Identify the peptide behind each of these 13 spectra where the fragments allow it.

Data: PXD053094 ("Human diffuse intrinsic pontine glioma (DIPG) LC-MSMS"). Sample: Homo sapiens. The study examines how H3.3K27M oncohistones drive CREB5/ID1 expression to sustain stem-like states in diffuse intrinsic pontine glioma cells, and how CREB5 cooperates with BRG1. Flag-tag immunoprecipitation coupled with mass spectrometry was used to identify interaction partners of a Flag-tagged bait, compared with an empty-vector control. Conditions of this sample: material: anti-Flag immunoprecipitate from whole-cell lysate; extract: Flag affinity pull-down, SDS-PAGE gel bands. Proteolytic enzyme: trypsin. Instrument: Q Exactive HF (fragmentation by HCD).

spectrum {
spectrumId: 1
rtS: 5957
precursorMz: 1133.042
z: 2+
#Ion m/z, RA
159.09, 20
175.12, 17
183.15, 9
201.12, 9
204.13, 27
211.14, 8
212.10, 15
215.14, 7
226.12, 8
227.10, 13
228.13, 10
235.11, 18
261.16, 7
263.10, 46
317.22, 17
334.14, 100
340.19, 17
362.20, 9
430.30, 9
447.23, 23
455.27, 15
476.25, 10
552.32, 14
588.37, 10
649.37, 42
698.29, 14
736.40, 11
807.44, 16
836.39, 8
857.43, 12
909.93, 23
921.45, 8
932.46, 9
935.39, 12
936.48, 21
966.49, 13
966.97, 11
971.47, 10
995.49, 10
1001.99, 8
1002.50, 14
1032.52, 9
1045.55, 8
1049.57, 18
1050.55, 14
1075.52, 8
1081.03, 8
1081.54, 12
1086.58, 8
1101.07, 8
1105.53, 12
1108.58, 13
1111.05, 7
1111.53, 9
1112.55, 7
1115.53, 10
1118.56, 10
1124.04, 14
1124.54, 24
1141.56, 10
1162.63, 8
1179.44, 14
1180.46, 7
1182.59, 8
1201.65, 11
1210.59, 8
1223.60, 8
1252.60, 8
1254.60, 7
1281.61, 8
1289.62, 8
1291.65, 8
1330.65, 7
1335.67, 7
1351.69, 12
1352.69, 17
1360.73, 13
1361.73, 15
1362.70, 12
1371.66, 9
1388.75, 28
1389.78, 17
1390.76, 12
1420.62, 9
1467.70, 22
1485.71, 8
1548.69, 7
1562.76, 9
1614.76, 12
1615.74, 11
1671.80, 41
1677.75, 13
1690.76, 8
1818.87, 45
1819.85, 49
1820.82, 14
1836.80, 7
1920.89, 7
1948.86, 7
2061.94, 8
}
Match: DFAIFGFDEDLQQEGTLLGK, carrying a sodium ion in place of a proton (+21.982 Da) at an undetermined site
Probability: 90%
Taxon: Homo sapiens
Fragment assignments: 334.14 (b3); 263.10 (b2); 1818.87 (y16); 1671.80 (y15); 204.13 (y2); 1124.54 (p-NH3^2); 447.23 (b4); 909.93 (y16^2); 1467.70 (y13); 235.11 (a2); 317.22 (y3); 1352.69 (y12); 1179.44 (b10); 1124.04 (p-H2O^2); 1614.76 (y14); 1201.65 (y11); 588.37 (y6); 1420.62 (b12); 430.30 (y4); 1075.52 (y19^2); 1001.99 (y18^2); 836.39 (y15^2); 2061.94 (b18); 1548.69 (b13); 1335.67 (y12-NH3); 1948.86 (b17)

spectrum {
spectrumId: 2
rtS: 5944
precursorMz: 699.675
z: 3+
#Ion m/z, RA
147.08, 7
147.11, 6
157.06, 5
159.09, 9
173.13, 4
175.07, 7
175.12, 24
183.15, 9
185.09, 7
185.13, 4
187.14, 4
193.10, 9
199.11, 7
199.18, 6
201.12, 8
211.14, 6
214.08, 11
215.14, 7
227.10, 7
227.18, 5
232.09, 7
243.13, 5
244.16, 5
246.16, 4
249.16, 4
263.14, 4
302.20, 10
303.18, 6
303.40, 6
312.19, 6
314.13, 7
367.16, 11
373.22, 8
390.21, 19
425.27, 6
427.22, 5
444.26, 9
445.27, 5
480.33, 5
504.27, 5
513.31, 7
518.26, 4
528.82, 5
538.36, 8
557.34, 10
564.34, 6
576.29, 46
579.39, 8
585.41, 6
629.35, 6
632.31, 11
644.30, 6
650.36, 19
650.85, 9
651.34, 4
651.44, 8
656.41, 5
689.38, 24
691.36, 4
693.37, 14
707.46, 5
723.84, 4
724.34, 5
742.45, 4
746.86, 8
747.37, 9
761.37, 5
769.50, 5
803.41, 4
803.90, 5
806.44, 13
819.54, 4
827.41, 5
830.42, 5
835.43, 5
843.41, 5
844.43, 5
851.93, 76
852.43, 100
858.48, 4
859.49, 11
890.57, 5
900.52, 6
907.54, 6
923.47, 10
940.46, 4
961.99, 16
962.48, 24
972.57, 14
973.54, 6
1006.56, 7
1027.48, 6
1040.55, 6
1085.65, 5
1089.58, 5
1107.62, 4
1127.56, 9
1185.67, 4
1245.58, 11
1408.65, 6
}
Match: SSGYPLTIEGFAYLWSGAR and a sodium ion in place of a proton (+21.982 Da), position not fixed by the fragments
Probability: 90%
Taxon: Homo sapiens
Fragment assignments: 852.43 (y7); 851.93 (y15^2); 576.29 (y5); 689.38 (y6); 175.12 (y1); 390.21 (y4); 961.99 (y17^2); 214.08 (b3-H2O); 1245.58 (b12); 923.47 (y8); 159.09 (W immonium); 1127.56 (y10); 747.37 (y13^2+i); 183.15 (internal-PL-CO); 746.86 (y13^2); 232.09 (b3); 215.14 (internal-LT); 147.08 (a2); 175.07 (b2); 1027.48 (b10); 1408.65 (b13); 211.14 (internal-PL); 303.18 (y3); 312.19 (internal-PLT); 157.06 (b2-H2O); 843.41 (y15-NH3^2); 187.14 (internal-LT-CO); 246.16 (y2); 803.41 (y14^2)

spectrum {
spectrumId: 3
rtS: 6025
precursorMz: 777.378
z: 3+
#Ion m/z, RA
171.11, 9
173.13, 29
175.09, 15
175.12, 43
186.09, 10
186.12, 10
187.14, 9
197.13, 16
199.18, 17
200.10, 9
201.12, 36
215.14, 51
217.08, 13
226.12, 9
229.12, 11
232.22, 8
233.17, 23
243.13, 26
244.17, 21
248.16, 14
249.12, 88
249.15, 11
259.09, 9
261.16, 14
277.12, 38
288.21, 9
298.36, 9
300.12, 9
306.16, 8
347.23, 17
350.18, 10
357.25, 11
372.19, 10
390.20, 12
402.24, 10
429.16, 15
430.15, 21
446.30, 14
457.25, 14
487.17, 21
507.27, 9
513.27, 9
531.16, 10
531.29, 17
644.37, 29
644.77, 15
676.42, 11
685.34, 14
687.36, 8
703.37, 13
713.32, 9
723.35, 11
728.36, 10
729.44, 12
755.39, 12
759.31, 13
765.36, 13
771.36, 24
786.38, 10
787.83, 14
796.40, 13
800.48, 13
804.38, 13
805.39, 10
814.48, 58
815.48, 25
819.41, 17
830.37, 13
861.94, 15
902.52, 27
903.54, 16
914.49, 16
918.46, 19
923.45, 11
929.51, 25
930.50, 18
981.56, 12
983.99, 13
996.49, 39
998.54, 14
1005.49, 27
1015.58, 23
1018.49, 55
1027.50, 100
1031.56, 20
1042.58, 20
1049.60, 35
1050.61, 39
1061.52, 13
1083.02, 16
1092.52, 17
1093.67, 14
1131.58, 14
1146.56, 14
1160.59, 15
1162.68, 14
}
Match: FESEDLTSIVELDGLLEINR + a calcium ion in place of two protons (+37.947 Da) (site open)
Probability: 90%
Taxon: Homo sapiens
Fragment assignments: 1027.50 (y18^2); 249.12 (a2); 814.48 (y7); 1018.49 (y18-H2O^2); 175.12 (y1); 277.12 (b2); 644.37 (y5); 929.51 (y8); 771.36 (p-H2O^3); 1042.58 (y9); 531.29 (y4); 1083.02 (y19-H2O^2); 861.94 (y15^2); 685.34 (y18^3); 983.99 (y17^2); 796.40 (y14-H2O^2); 805.39 (y14^2); 402.24 (y3); 513.27 (y4-H2O)

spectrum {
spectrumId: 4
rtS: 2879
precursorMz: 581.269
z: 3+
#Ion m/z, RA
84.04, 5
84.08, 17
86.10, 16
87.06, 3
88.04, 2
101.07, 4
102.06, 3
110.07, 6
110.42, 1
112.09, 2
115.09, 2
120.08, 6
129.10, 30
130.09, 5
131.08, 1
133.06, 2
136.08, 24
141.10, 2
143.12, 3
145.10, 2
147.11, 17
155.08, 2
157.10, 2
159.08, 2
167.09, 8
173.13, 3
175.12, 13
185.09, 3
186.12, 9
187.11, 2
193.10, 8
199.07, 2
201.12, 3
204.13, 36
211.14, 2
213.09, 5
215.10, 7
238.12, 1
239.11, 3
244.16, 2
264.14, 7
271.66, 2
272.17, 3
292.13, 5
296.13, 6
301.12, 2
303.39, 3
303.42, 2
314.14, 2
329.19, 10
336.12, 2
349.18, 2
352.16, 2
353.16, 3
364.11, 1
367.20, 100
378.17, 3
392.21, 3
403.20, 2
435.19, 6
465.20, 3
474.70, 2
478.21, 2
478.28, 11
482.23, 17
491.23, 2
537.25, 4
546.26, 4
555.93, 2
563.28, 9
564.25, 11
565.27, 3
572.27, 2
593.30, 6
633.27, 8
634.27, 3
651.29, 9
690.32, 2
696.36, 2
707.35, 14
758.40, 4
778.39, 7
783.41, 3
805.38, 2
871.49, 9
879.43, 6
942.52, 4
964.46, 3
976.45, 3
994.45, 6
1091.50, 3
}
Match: (cam)-HTGPNSPDTANDGFVR
Probability: 65%
Fragment assignments: 707.35 (y6); 175.12 (y1); 478.28 (y4); 564.25 (b5); 651.29 (b6); 167.09 (a1); 633.27 (b6-H2O); 778.39 (y7); 593.30 (y5); 296.13 (b2); 879.43 (y8); 120.08 (F immonium); 110.07 (H immonium); 994.45 (y9); 546.26 (y10^2); 537.25 (y10-H2O^2); 634.27 (b6-NH3); 976.45 (y9-H2O); 87.06 (N immonium); 1091.50 (y10); 353.16 (b3); 314.14 (internal-PDT); 690.32 (y6-NH3); 112.09 (R-NH3 immonium); 88.04 (D immonium)

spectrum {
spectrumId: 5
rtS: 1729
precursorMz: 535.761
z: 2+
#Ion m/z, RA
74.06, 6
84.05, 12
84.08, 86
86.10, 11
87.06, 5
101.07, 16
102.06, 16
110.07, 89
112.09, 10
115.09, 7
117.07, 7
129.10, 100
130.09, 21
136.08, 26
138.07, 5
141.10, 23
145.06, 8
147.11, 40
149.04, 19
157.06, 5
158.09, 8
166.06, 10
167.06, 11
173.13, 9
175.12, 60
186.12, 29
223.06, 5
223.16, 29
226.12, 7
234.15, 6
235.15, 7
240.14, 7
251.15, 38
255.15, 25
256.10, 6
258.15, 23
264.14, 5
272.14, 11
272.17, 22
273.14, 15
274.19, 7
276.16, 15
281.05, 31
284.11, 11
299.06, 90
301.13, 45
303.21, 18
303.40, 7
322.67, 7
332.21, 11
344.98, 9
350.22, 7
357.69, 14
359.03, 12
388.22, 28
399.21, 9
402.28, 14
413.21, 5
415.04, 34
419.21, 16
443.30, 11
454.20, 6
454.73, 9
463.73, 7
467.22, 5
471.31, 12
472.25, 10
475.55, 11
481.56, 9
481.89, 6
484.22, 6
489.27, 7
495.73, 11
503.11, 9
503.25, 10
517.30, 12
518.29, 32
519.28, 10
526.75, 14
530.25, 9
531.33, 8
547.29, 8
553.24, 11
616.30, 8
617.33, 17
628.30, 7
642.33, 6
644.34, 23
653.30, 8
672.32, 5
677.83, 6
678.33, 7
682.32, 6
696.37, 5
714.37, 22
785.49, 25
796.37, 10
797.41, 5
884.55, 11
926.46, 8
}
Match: GSET(-h2o)PGATPGSK
Probability: 35%
Fragment assignments: 129.10 (y1-H2O); 84.08 (K-NH3 immonium); 147.11 (y1); 388.22 (y4); 714.37 (y8); 130.09 (y1-NH3); 617.33 (y7); 102.06 (E immonium); 357.69 (y8^2); 526.75 (p-H2O^2); 84.05 (E-H2O immonium); 399.21 (y9^2); 454.73 (y10-H2O^2); 145.06 (b2); 926.46 (y10); 463.73 (y10^2); 117.07 (a2); 489.27 (y5); 74.06 (T immonium); 256.10 (b3-H2O); 454.20 (b5); 234.15 (y2); 696.37 (y8-H2O); 797.41 (y9)

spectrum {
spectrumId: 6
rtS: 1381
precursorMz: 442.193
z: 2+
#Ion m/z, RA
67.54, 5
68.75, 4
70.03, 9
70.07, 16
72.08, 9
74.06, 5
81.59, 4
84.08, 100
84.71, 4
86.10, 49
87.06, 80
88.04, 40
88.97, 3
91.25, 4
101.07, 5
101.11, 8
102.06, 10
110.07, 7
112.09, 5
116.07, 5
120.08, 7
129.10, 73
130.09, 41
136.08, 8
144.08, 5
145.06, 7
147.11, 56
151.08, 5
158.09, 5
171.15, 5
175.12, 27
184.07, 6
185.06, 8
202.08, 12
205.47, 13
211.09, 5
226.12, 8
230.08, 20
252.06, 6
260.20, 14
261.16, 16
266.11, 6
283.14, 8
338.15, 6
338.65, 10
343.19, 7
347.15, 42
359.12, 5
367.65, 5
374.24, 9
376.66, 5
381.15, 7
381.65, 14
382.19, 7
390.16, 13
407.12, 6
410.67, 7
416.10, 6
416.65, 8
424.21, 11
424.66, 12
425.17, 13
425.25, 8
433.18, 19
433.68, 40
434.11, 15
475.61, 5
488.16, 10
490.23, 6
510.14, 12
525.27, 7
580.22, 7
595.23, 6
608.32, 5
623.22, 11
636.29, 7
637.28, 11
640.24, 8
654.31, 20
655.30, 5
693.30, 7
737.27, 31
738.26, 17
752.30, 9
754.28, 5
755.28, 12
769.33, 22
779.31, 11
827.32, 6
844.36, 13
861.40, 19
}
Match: NDEELNK, carrying a sodium ion in place of a proton (+21.982 Da) at an undetermined site
Probability: 90%
Fragment assignments: 84.08 (K-NH3 immonium); 87.06 (a1); 129.10 (y1-H2O); 147.11 (y1); 86.10 (L/I immonium); 130.09 (y1-NH3); 88.04 (D immonium); 433.68 (p-NH3^2); 737.27 (b6); 769.33 (y6); 230.08 (b2); 654.31 (y5); 433.18 (p-H2O^2); 261.16 (y2); 510.14 (b4); 202.08 (a2); 637.28 (y5-NH3); 623.22 (b5); 102.06 (E immonium); 752.30 (y6-NH3); 374.24 (y3); 101.11 (K immonium); 636.29 (y5-H2O); 525.27 (y4); 595.23 (a5); 359.12 (b3); 376.66 (y6-NH3^2)

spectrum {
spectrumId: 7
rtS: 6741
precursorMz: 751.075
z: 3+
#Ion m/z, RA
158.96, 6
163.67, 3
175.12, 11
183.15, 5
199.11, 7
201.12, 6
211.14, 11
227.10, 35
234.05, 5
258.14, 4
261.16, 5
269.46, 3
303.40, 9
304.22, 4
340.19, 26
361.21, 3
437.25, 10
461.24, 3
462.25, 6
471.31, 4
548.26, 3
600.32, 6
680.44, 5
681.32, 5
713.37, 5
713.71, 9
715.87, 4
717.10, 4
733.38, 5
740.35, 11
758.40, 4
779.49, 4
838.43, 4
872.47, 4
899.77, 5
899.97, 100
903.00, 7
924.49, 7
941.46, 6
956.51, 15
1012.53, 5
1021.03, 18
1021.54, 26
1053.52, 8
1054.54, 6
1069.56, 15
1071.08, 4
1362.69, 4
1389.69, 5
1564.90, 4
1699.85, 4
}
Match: IPEIPADVVGALLFLEDYVR, carrying a sodium ion in place of a proton (+21.982 Da) at an undetermined site
Probability: 90%
Taxon: Homo sapiens
Fragment assignments: 899.97 (y16^2); 227.10 (internal-PE); 1021.54 (y18^2+i); 340.19 (b3); 1021.03 (y18^2); 1069.56 (y19^2); 956.51 (b9); 175.12 (y1); 740.35 (b7-H2O); 211.14 (b2); 437.25 (y3); 713.71 (y19^3+i); 199.11 (internal-PE-CO); 941.46 (y7); 183.15 (a2); 713.37 (y19^3); 1012.53 (y18-NH3^2); 261.16 (internal-LF); 681.32 (y5)

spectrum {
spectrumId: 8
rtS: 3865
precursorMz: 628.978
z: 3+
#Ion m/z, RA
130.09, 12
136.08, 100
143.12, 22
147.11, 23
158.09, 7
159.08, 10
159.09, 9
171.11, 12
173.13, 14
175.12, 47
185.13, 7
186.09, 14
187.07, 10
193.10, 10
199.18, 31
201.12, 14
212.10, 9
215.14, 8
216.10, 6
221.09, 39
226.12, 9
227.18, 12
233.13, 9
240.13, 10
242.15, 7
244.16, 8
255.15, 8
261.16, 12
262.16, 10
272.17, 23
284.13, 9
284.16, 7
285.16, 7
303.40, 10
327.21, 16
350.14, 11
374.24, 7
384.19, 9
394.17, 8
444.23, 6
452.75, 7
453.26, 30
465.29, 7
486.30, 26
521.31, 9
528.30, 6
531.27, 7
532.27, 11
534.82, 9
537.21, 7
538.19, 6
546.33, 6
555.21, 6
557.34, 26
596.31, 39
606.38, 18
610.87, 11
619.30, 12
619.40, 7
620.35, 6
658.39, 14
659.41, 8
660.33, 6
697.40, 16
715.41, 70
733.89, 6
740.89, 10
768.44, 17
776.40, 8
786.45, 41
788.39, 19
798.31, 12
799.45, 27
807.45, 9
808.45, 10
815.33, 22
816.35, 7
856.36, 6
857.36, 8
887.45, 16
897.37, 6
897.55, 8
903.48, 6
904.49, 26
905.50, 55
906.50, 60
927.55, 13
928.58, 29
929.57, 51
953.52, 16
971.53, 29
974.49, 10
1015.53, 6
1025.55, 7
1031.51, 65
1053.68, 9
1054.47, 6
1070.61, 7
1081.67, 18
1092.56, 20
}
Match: NGN(deam)GGPGPYVGQAGTATLPR
Probability: 55%
Close rivals: N(deam)GNGGPGPYVGQAGTATLPR (prob. 40%)
Taxon: Homo sapiens
Fragment assignments under the best match: 136.08 (Y immonium); 715.41 (y7); 175.12 (y1); 786.45 (y8); 971.53 (y10); 486.30 (y4); 557.34 (y5); 272.17 (y2); 815.33 (b9); 768.44 (y8-H2O); 697.40 (y7-H2O); 953.52 (y10-H2O); 658.39 (y6); 798.31 (b9-NH3); 212.10 (internal-GGP); 255.15 (y2-NH3); 537.21 (b7-H2O); 158.09 (y1-NH3); 1070.61 (y11); 897.37 (b10-NH3); 555.21 (b7); 733.89 (y15-H2O^2); 538.19 (b7-NH3)

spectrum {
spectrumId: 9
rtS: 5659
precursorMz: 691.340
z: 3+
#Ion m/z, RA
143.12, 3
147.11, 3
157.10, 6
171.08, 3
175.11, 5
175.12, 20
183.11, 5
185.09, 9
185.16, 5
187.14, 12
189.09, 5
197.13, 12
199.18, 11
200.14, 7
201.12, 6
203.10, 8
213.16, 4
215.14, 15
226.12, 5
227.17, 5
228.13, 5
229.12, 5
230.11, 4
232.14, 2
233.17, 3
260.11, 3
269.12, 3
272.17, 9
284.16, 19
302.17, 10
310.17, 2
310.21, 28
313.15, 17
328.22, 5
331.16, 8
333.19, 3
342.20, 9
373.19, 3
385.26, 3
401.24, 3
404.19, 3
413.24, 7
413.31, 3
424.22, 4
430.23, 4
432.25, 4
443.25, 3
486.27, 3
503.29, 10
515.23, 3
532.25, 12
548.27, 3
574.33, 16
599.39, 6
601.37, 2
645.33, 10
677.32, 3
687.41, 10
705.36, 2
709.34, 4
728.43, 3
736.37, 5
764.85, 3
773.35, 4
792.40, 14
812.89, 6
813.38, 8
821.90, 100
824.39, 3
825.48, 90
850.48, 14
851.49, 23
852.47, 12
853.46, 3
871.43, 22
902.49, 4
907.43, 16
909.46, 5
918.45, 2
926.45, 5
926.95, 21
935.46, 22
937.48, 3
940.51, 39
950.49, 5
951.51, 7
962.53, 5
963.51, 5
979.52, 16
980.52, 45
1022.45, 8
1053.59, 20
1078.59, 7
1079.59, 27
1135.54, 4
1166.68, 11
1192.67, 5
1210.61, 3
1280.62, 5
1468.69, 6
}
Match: unknown

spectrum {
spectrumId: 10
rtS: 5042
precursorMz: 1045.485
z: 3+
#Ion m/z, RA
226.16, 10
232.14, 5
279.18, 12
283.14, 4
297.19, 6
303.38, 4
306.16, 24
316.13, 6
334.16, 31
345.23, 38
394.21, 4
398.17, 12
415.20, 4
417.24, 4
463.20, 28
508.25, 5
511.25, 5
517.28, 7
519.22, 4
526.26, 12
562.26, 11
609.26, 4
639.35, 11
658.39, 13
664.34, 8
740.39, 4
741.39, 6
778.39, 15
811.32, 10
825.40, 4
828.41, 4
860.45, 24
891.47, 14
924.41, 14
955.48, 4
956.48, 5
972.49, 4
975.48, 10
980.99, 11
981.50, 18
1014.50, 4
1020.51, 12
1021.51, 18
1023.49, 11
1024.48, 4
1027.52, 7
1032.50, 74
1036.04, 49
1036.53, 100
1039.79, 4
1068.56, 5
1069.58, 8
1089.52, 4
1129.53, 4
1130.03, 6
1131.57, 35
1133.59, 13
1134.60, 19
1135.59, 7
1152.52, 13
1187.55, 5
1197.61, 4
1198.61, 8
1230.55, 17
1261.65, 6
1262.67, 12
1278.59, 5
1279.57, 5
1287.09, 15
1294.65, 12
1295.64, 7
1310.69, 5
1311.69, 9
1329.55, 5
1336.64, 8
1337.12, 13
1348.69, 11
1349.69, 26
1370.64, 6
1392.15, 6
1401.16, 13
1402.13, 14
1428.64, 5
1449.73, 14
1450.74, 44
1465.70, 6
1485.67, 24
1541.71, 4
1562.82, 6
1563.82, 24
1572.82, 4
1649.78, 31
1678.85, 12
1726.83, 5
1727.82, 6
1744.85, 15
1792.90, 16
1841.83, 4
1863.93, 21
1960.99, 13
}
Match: FWEVISDEHAIDSAGTYHGDSHLQLER plus a sodium ion in place of a proton (+21.982 Da), site not determined
Probability: 40%
Fragment assignments: 1036.53 (y9-H2O); 334.16 (b2); 463.20 (b3); 306.16 (a2); 1485.67 (y26-NH3^2); 1230.55 (y22^2); 1287.09 (y23^2); 1401.16 (y25^2); 658.39 (y5); 562.26 (b4); 1336.64 (y24^2); 1130.03 (y20^2+i); 1392.15 (y25-H2O^2); 1278.59 (y23-NH3^2); 417.24 (y3); 415.20 (internal-WEV); 1039.79 (p-NH3^3); 1129.53 (y20^2)

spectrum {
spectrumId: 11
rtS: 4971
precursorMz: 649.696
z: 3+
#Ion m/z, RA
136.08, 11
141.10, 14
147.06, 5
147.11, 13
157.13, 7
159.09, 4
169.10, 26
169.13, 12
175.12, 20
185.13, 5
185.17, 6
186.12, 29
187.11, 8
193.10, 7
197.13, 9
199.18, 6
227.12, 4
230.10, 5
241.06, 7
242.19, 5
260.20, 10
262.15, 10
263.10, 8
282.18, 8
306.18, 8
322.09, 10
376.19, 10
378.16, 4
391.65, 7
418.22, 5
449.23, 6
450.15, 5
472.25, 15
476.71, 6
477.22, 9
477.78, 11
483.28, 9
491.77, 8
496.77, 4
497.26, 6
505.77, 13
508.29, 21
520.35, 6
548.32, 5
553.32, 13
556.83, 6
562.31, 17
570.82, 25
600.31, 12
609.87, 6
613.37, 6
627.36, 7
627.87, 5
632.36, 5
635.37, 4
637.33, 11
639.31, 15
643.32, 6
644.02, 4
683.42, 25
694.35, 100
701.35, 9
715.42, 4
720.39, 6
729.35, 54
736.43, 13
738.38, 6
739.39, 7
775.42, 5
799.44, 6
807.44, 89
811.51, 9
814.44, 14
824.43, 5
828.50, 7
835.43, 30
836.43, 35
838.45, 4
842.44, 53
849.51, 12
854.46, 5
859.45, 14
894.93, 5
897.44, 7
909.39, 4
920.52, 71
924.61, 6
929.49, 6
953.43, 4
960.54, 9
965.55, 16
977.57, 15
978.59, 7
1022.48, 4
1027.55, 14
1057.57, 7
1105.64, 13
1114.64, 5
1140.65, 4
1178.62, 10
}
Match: none found

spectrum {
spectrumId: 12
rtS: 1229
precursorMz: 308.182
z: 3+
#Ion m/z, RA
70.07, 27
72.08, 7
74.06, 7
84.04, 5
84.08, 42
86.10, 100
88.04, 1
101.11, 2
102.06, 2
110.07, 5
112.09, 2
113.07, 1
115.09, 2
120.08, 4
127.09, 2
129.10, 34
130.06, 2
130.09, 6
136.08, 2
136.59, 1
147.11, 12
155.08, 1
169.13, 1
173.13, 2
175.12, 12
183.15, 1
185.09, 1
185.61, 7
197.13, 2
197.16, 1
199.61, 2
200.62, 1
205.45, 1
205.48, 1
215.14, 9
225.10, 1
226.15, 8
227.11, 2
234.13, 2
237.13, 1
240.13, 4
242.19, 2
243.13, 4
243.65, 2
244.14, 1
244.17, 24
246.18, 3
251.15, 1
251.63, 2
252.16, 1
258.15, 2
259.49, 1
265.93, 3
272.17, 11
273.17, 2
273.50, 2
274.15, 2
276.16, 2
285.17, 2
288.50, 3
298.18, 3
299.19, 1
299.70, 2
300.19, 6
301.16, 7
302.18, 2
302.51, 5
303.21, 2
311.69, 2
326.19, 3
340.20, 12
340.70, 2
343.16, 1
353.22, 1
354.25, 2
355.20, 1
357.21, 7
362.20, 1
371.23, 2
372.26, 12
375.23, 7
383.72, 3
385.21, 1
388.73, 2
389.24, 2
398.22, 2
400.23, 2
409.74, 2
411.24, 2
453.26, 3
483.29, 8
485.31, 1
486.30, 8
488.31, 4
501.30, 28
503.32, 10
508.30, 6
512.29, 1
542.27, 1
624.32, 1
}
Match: SRGPPRPR
Probability: 35%
Close rivals: LTGYIVEK (prob. 10%)
Fragment assignments under the best match: 70.07 (P immonium); 340.20 (y6^2); 175.12 (y1); 272.17 (y2); 301.16 (b3); 508.30 (y4-NH3); 302.51 (p-NH3^3); 326.19 (b6^2); 112.09 (R-NH3 immonium); 227.11 (b2-NH3); 311.69 (y5^2); 273.17 (a3); 302.18 (p-H2O^3); 411.24 (y3-NH3); 199.61 (b4^2); 409.74 (y7-NH3^2); 398.22 (b4); 136.59 (y2^2); 244.14 (b2)

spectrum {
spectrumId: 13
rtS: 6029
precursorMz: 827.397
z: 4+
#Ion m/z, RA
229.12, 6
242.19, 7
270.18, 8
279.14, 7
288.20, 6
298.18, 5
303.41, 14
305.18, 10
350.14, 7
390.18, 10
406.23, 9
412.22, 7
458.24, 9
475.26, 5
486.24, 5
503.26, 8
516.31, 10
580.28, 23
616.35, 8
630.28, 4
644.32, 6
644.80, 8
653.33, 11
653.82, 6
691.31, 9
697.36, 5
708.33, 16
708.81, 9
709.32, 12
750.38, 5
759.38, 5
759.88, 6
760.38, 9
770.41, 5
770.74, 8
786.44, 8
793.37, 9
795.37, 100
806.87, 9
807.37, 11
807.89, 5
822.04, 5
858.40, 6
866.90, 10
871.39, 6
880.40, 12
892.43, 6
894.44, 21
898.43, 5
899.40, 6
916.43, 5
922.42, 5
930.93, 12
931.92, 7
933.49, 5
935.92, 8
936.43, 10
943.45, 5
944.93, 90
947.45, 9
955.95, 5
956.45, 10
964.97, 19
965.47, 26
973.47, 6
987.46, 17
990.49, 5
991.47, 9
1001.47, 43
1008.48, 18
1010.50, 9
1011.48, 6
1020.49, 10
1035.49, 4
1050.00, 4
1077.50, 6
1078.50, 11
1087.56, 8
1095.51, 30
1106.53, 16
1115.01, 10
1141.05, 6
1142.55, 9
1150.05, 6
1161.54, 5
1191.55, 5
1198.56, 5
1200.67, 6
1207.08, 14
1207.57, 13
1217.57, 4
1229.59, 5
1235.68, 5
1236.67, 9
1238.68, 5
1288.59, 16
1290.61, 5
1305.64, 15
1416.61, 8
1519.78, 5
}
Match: FGGQLLSFDIGDQPVFEIPLSNVSQC(pam)TTGK and a calcium ion in place of two protons (+37.947 Da), position not fixed by the fragments
Probability: 90%
Taxon: Homo sapiens
Fragment assignments: 795.37 (y7); 1095.51 (y10); 965.47 (b9); 580.28 (y5); 894.44 (y8); 964.97 (y17^2); 1008.48 (y9); 708.33 (y6); 1305.64 (y12); 1078.50 (y10-NH3); 653.33 (y12^2); 866.90 (y15^2); 305.18 (y3); 390.18 (b4); 1115.01 (y20^2); 956.45 (y17-NH3^2); 1020.49 (y18-NH3^2); 947.45 (b9-H2O); 406.23 (y4); 793.37 (y14^2); 691.31 (y6-NH3); 616.35 (b6); 503.26 (b5); 412.22 (internal-PLSN); 350.14 (internal-SFD); 229.12 (internal-DI); 644.32 (y12-H2O^2); 1077.50 (y10-H2O); 475.26 (a5); 955.95 (y17-H2O^2); 298.18 (internal-PLS); 486.24 (b5-NH3); 916.43 (y16^2)